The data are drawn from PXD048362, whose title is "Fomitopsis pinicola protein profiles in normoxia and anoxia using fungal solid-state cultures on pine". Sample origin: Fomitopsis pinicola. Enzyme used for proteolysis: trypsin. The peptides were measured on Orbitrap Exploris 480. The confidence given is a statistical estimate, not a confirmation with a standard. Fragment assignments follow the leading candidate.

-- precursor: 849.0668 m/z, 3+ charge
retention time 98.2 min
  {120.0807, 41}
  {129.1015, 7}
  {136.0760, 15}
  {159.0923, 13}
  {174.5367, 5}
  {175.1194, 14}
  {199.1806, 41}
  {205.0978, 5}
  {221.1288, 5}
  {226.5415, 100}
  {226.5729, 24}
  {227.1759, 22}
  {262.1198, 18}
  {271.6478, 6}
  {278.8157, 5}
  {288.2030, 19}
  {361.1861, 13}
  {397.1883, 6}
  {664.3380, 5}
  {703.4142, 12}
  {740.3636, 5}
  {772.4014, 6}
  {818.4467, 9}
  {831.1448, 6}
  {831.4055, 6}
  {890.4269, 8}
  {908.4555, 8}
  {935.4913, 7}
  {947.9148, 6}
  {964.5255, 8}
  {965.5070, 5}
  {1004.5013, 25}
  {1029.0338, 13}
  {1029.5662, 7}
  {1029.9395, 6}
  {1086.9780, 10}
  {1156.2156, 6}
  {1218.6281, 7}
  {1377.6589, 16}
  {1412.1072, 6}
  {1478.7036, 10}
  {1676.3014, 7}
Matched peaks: a2 at 199.1806 | imm. F at 120.0807 | y8 at 1004.5013 | b2 at 227.1759 | FGG internal at 262.1198 | y11 at 1377.6589 | imm. Y at 136.0760 | y1 at 175.1194 | y3 at 361.1861 | imm. W at 159.0923 | y6 at 703.4142 | y12 at 1478.7036 | y7 at 818.4467 | y14++ at 890.4269 | y15++ at 947.9148 | FG internal at 205.0978
Rank 1: ILFGGYDDWTC[Carbamidomethyl]NVWDTLKGER
Chance of being right: 0.99
Mods: carbamidomethylation on C11; Molecular formula: C115H165N29O35S; Theoretical neutral mass: 2544.1744 Da; Precursor error: +1.7 ppm; Matched intensity: 48%; Cleavages seen: 10 of 20; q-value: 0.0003; Protein match: G-protein beta subunit (DAEQUDRAFT_685327, A0A165T4Z8); Residues: 294-314; Measured neutral mass: 2544.179 Da; Order taken from the database: F3-Y6, D8-W9, C11-V13, T16-K18, G19-E20